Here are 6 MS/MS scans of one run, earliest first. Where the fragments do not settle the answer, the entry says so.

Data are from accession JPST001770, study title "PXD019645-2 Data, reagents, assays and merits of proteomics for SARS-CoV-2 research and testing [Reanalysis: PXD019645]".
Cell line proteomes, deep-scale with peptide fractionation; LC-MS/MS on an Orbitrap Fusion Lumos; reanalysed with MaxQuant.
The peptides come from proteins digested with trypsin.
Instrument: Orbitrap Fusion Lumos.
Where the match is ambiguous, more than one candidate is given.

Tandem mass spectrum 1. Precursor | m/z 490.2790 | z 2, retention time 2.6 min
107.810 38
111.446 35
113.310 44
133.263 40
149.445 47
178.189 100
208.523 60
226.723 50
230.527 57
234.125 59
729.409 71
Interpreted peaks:
729.409	y6
Ranking:
  HIAHM[+15.9949]KVK, probability 35%

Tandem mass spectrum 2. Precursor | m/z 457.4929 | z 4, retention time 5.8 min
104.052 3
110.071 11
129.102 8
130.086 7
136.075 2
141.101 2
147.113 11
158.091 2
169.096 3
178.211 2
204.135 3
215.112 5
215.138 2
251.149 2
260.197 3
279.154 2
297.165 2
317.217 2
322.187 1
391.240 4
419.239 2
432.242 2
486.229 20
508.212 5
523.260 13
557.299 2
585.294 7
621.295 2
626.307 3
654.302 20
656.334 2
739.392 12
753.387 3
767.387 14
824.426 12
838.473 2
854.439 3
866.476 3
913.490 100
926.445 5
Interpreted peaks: no assignments
Ranking: no reliable match

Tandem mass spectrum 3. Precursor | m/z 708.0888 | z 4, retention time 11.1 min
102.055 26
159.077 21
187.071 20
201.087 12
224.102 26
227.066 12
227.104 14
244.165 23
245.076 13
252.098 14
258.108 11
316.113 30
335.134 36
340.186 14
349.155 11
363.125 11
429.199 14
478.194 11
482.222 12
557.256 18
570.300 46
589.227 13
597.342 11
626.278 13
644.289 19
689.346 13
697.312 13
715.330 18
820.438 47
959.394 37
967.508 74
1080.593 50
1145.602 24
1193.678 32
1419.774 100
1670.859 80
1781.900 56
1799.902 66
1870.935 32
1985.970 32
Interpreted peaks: no assignments
Ranking: not identified

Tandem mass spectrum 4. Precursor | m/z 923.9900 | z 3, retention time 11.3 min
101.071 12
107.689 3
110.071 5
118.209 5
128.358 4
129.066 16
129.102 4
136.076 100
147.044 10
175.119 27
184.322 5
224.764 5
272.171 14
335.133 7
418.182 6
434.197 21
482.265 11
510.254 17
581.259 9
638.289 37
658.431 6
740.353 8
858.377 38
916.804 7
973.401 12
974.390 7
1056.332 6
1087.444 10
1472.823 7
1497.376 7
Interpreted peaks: no assignments
Ranking: no peptide assigned

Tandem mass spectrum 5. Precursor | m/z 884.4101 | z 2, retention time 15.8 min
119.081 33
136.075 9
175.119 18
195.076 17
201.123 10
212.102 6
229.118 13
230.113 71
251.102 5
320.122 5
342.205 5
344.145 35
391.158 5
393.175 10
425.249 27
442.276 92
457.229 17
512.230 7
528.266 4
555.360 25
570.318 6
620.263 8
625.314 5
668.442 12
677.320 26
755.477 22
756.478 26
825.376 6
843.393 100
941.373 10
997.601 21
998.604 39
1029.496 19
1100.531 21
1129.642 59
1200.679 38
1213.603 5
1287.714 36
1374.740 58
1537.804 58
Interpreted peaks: no assignments
Ranking: no confident match

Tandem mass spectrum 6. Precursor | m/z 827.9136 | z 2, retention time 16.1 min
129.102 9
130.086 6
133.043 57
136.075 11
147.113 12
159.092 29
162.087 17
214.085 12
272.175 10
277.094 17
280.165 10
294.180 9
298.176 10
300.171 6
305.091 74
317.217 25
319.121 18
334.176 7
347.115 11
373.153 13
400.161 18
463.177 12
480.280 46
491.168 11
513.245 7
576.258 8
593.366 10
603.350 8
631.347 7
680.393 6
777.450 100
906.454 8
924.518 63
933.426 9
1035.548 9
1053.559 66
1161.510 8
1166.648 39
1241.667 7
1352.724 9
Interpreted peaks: no assignments
Ranking: unidentified